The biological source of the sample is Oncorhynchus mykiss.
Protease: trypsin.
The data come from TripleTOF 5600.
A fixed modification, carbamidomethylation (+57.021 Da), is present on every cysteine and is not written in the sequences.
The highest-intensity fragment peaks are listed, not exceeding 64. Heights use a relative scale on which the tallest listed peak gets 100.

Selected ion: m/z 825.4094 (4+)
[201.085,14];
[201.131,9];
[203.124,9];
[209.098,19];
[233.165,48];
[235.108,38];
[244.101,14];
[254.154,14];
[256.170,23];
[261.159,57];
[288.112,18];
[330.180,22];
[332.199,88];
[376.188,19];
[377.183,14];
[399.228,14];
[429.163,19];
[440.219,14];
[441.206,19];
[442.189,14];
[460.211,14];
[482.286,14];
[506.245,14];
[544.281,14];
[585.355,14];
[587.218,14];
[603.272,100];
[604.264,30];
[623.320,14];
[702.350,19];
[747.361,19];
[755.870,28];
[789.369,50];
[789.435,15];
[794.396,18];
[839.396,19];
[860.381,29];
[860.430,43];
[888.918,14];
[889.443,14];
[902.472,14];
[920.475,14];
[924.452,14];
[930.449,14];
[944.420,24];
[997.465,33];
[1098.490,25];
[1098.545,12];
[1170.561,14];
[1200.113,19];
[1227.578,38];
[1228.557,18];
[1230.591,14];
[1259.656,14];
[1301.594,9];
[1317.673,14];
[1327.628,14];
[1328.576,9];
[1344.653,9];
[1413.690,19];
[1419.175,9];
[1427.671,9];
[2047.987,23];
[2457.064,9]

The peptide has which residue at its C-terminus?
R, that is, arginine.

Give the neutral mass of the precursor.
It is 3297.608 Da, since (m/z − 1.00728) × 4 gives that value.

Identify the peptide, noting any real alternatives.
* LFALAESLGGYESLAEHPAIMTHASVPESDR	99%

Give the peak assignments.
603.272 y5; 332.199 b3; 261.159 b2; 789.369 y7; 233.165 a2; 1227.578 y23++; 997.465 y9; 755.870 y14++; 2047.987 y19; 429.163 internal PESD; 1413.690 y13; 702.350 y6; 747.361 y14-NH3++; 377.183 y3; 1327.628 y25++; 201.085 internal AE; 888.918 y16++; 924.452 y17++; 1170.561 y21++; 1419.175 y27-NH3++; 1427.671 y27++

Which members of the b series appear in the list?
b2 and b3.